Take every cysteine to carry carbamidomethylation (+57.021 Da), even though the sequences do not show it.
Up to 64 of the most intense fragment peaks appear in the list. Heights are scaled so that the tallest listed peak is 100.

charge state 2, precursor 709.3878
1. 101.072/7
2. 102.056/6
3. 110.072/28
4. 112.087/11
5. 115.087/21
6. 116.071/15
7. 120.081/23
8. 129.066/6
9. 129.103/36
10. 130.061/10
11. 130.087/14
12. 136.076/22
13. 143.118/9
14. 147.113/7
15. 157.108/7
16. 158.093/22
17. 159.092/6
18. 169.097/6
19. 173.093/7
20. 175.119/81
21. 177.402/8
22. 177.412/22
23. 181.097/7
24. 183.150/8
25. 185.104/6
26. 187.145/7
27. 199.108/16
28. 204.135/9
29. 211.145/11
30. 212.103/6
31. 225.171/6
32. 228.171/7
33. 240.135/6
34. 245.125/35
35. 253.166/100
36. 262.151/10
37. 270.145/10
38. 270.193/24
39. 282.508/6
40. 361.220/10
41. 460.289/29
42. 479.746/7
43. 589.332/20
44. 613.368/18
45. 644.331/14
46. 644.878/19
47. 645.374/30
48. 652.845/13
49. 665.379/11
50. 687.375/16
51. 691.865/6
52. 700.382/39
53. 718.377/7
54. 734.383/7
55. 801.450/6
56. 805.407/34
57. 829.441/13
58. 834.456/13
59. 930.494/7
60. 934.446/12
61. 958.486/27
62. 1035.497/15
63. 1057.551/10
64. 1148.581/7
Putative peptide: LRITESEEVVSR, 0.99
Mods: none
Theoretical neutral mass: 1416.7573 Da
Backbone bonds with an ion: 11 of 11
Species: Homo sapiens
Peak identities: 175.119 [y1+] | 262.151 [y2+] | 361.220 [y3+] | 460.289 [y4+] | 589.332 [y5+] | 718.377 [y6+] | 805.407 [y7+] | 934.446 [y8+] | 1035.497 [y9+] | 1148.581 [y10+] | 652.845 [y11++] | 270.193 [b2+] | 613.368 [b5+] | 829.441 [b7+] | 958.486 [b8+] | 479.746 [b8++] | 1057.551 [b9+] | 157.108 [y1-H2O+] | 158.093 [y1-NH3+] | 245.125 [y2-NH3+] | 644.331 [y11-NH3++] | 253.166 [b2-NH3+] | 801.450 [a7+] | 930.494 [a8+] | 700.382 [prec-H2O++] | 102.056 [E immonium] | 112.087 [R-NH3 immonium]

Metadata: Species of origin: Homo sapiens. The sample: strain: MDA-MB-231; material: conditioned medium (secretome); health: breast cancer; time: 48 h conditioning. The protein sample was treated with trypsin for digestion. MS/MS acquired on Q Exactive HF.